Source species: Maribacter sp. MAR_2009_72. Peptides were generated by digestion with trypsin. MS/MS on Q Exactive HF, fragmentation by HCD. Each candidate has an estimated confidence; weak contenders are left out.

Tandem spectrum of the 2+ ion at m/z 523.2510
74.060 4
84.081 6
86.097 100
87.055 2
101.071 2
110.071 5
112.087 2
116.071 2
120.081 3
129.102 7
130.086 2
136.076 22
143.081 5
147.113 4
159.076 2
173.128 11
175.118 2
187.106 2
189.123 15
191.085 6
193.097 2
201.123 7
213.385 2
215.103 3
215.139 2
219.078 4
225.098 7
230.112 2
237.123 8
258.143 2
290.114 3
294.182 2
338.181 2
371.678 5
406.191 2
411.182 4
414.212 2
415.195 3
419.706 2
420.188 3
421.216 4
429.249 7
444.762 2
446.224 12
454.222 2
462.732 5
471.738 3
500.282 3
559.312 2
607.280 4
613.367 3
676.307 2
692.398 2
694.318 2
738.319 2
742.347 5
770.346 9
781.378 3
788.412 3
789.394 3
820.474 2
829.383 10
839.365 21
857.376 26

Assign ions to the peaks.
189.123 (y2 +LG), 781.378 (y7), 421.216 (b3 +TYR), 607.280 (b5 +EG), 770.346 (b6 +Y), 857.376 (b7 +S), 258.143 (y3-H2O), 839.365 (b7-H2O), 420.188 (b7-H2O++), 74.060 (a1), 237.123 (a2), 742.347 (a6), 829.383 (a7), 173.128 (internal-SL-CO), 201.123 (internal-SL), 86.097 (imm L/I), 112.087 (imm R-NH3), 136.076 (imm Y)

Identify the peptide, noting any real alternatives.
* TYREGYSLG (firm, 99%)

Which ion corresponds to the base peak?
The peak at m/z 86.097 is imm L/I: the immonium ion of leucine or isoleucine.

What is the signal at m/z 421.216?
You are looking at b3 at m/z 421.216, which corresponds to the first 3 residues (TYR), charge 1+.

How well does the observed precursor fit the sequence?
Compared with the calculated m/z (523.2511), the error amounts to -0.2 ppm.

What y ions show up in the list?
y2 and y7.